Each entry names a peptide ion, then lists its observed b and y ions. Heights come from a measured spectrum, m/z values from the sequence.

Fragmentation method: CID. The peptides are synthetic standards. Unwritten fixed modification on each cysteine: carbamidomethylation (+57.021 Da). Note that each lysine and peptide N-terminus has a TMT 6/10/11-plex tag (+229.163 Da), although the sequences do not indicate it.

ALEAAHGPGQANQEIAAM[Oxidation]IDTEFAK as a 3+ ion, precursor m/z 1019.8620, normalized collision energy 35
301.207   31 <b1>
376.276   144 <y1>
411.737   10 <b6(2+)>
414.291   31 <b2>
447.313   134 <y2>
488.774   31 <b8(2+)>
517.285   10 <b9(2+)>
543.334   93 <b3>
581.314   103 <b10(2+)>
594.381   268 <y3>
614.371   93 <b4>
616.833   155 <b11(2+)>
635.831   21 <y9(2+)>
671.350   31 <y10(2+)>
673.854   134 <b12(2+)>
685.408   217 <b5>
723.424   124 <y4>
737.884   268 <b13(2+)>
792.413   31 <y12(2+)>
802.405   732 <b14(2+)>
822.467   351 <b6>
824.472   433 <y5>
856.442   10 <y13(2+)>
858.947   1000 <b15(2+)>
879.489   155 <b7>
894.466   454 <b16(2+)>
929.984   639 <b17(2+)>
939.498   412 <y6>
948.982   52 <y15(2+)>
976.541   62 <b8>
1003.502   247 <b18(2+)>
1033.563   21 <b9>
1041.522   41 <y17(2+)>
1052.583   258 <y7>
1060.044   289 <b19(2+)>
1090.049   82 <y18(2+)>
1117.557   392 <b20(2+)>
1118.559   412 <y19(2+)>
1161.621   41 <b10>
1168.081   113 <b21(2+)>
1187.089   82 <y20(2+)>
1199.618   206 <y8>
1222.608   10 <y21(2+)>
1232.658   340 <b11>
1258.126   72 <y22(2+)>
1270.655   227 <y9>
1306.137   196 <b23(2+)>
1341.692   577 <y10>
1346.701   52 <b12>
1379.189   134 <y24(2+)>
1454.776   134 <y11>
1474.760   10 <b13>
1583.819   41 <y12>
1603.803   21 <b14>
1711.877   10 <y13>
1716.887   41 <b15>
1825.920   41 <y14>
1858.961   21 <b17>
1896.957   10 <y15>

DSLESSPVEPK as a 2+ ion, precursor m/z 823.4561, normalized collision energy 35
345.197   100 <b1>
376.276   70 <y1>
432.229   70 <b2>
473.328   1000 <y2>
545.313   100 <b3>
602.371   70 <y3>
674.356   330 <b4>
701.440   10 <y4>
761.388   210 <b5>
798.492   480 <y5>
848.420   310 <b6>
885.524   130 <y6>
945.473   10 <b7>
972.556   230 <y7>
1044.541   210 <b8>
1101.599   90 <y8>
1173.584   660 <b9>
1214.683   40 <y9>
1301.715   70 <y10>

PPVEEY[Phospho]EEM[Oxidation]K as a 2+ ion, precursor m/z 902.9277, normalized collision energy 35
327.223   20 <b1>
376.276   570 <y1>
424.276   50 <b2>
523.344   1000 <b3>
652.387   660 <b4>
691.293   70 <y8(2+)>
739.820   70 <y9(2+)>
781.429   430 <b5>
1024.459   330 <b6>
1153.502   470 <b7>
1282.544   660 <b8>
1381.580   50 <y8>
1429.580   200 <b9>
1478.632   300 <y9>

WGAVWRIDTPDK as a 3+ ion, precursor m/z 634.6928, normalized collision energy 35
294.681   20 <y3(2+)>
376.276   380 <y1>
416.250   50 <b1>
473.271   40 <b2>
491.303   60 <y2>
493.282   140 <b6(2+)>
537.311   10 <y7(2+)>
544.308   70 <b3>
549.824   40 <b7(2+)>
588.355   240 <y3>
607.338   1000 <b8(2+)>
630.351   10 <y8(2+)>
643.377   120 <b4>
657.861   130 <b9(2+)>
679.885   20 <y9(2+)>
689.403   560 <y4>
706.388   10 <b10(2+)>
715.404   30 <y10(2+)>
743.914   150 <y11(2+)>
763.901   530 <b11(2+)>
804.430   50 <y5>
829.456   30 <b5>
917.514   40 <y6>
1213.668   30 <b8>

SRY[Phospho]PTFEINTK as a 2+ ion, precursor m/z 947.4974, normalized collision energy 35
317.202   30 <b1>
376.276   580 <y1>
417.250   20 <y5(2+)>
457.720   90 <b5(2+)>
473.303   200 <b2>
477.323   230 <y2>
589.835   90 <y8(2+)>
591.366   480 <y3>
595.776   10 <b7(2+)>
652.318   20 <b8(2+)>
704.450   760 <y4>
709.339   30 <b9(2+)>
711.349   60 <y9(2+)>
716.333   300 <b3>
759.863   60 <b10(2+)>
789.400   100 <y10(2+)>
813.386   40 <b4>
833.493   350 <y5>
914.433   1000 <b5>
980.561   190 <y6>
1061.502   160 <b6>
1081.609   20 <y7>
1178.662   560 <y8>
1190.544   480 <b7>
1303.629   310 <b8>
1417.672   190 <b9>
1421.692   270 <y9>
1518.719   200 <b10>
1577.793   60 <y10>

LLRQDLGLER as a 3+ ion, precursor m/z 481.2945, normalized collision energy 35
175.119   120 <y1>
304.162   20 <y2>
306.723   110 <b3(2+)>
343.254   30 <b1>
370.753   30 <b4(2+)>
417.246   30 <y3>
428.266   1000 <b5(2+)>
456.338   60 <b2>
474.267   140 <y4>
513.319   90 <b7(2+)>
550.315   20 <y9(2+)>
569.861   140 <b8(2+)>
587.351   390 <y5>
612.439   20 <b3>
634.382   450 <b9(2+)>
702.378   30 <y6>
830.437   40 <y7>

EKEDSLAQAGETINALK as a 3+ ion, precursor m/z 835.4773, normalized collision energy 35
358.739   10 <b2(2+)>
359.213   40 <b1>
376.276   280 <y1>
423.260   40 <b3(2+)>
444.789   20 <y6(2+)>
480.774   670 <b4(2+)>
489.360   330 <y2>
509.311   10 <y7(2+)>
524.290   100 <b5(2+)>
560.397   230 <y3>
580.832   180 <b6(2+)>
616.350   300 <b7(2+)>
672.888   20 <y11(2+)>
674.440   830 <y4>
680.380   960 <b8(2+)>
716.471   930 <b2>
744.409   300 <b10(2+)>
772.946   20 <y13(2+)>
787.524   340 <y5>
808.930   1000 <b11(2+)>
845.513   80 <b3>
859.454   530 <b12(2+)>
888.572   360 <y6>
894.981   10 <y15(2+)>
915.996   280 <b13(2+)>
960.540   120 <b4>
973.018   490 <b14(2+)>
1008.536   780 <b15(2+)>
1017.614   120 <y7>
1047.572   30 <b5>
1065.078   440 <b16(2+)>
1073.610   80 <y16(2+)>
1074.636   440 <y8>
1145.673   240 <y9>
1160.656   70 <b6>
1231.693   150 <b7>
1273.731   60 <y10>
1344.768   40 <y11>
1359.752   80 <b8>
1430.789   50 <b9>
1487.811   20 <b10>
1544.885   110 <y13>
1616.853   20 <b11>